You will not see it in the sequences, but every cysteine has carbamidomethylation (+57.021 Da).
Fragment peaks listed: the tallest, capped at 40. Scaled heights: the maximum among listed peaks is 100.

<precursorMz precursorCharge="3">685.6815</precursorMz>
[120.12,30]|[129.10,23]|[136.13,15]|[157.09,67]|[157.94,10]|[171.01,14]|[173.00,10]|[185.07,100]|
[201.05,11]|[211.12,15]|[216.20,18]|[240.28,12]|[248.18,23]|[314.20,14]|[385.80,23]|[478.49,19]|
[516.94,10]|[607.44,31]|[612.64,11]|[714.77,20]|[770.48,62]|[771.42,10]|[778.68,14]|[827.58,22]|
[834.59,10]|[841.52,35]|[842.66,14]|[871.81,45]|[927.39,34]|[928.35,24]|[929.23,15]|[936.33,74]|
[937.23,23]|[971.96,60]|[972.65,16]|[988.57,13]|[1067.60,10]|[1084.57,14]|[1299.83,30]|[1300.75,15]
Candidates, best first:
1. LAEGEQKPLTFAYETETK (0.99)
Modified residues: none; Elemental formula: C92H143N21O32; Calculated mass: 2054.0208 Da; Error: +0.9 ppm; Explained intensity: 73%; Bond coverage: 12 of 17; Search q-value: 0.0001; Source protein: Formate--tetrahydrofolate ligase (fhs, A9VZT0); Location: 427-444; Measured neutral mass: 2054.023 Da; Residues the ladder does not order: G4-E5, P8-T10, T15-E16, T17-K18
Matched peaks:
y2	248.18
y4	478.49
y5	607.44
y6	770.48
y6(2+)	385.80
y7	841.52
y8	988.57
y11	1299.83
y12(2+)	714.77
y13(2+)	778.68
y15(2+)	871.81
y16(2+)	936.33
y17(2+)	971.96
b2	185.07
b3	314.20
b10	1067.60
y1-H2O	129.10
a2	157.09
imm(F)	120.12
imm(Y)	136.13
y6 13C	771.42
y7 13C	842.66
y11 13C	1300.75

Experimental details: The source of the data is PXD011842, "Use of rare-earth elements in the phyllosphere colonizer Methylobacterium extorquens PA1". Derived from Methylorubrum extorquens PA1. Conditions of this sample: strain: PA1; material: bacterial cells. Protease for the digest: trypsin. Mass spectrometer Orbitrap Fusion, fragmentation HCD. Fragment tolerance: 0.5 m/z.